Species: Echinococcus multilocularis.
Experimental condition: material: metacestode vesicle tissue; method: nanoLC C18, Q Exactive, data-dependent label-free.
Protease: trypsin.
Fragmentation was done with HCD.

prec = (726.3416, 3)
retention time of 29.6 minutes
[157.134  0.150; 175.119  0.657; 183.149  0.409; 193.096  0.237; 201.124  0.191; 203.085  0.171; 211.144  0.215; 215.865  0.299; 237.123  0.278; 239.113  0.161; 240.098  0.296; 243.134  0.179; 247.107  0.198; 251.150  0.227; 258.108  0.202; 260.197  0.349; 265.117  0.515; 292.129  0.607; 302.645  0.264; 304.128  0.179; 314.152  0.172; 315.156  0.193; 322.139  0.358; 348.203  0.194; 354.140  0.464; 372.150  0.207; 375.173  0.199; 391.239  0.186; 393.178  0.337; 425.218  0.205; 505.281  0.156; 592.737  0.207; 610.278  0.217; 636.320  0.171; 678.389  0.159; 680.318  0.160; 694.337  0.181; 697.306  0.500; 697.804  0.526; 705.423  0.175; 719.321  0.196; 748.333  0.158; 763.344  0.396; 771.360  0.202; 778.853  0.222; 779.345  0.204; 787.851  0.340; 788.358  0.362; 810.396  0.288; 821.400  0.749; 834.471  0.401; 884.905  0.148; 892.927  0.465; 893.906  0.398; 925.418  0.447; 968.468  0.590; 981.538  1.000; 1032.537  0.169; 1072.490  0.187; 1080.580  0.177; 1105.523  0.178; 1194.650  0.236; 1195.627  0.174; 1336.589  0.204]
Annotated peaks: {"y_2": 260.197, "y_3": 391.239, "y_4": 505.281, "y_5": 636.320, "y_7": 821.400, "y_8": 968.468, "y_9": 1105.523, "y_11": 1336.589, "y_12(2+)": 719.321, "y_13(2+)": 787.851, "y_15(2+)": 892.927, "b_3": 292.129, "b_4": 393.178, "b_10": 1072.490, "b_14(2+)": 771.360, "b_16(2+)": 893.906, "y_13-H2O(2+)": 778.853, "y_13-NH3(2+)": 779.345, "b_4-H2O": 375.173, "b_16-H2O(2+)": 884.905, "GYT-H2O internal": 304.128, "GYT internal": 322.139, "PLH internal": 348.203, "PLHTAC(+57.02) internal": 680.318, "y_13(2+) isotope": 788.358}
What it could be:
1. AGYTPLHTAC(+57.02)HFGQMNMIK, probability 0.99
PTMs: carbamidomethylation on C10; Chemical formula: C95H145N27O26S3; Protein match: Ankyrin: unc (EmuJ_001107000, A0A068YJ55); Position in protein: 712-730; Protein's organism: Echinococcus multilocularis; Measured neutral mass: 2176.003 Da; Order taken from the database: A1-Y3, P5-L6, A9-C10, G13-Q14, I18-K19
Likely co-fragmented peptide: EQNVFETLTSKR (2+, m/z 726.38): y_1 175.119, b_2 258.108, b_3 372.150, y_6 705.423, y_7 834.471, y_8 981.538, y_10 1194.650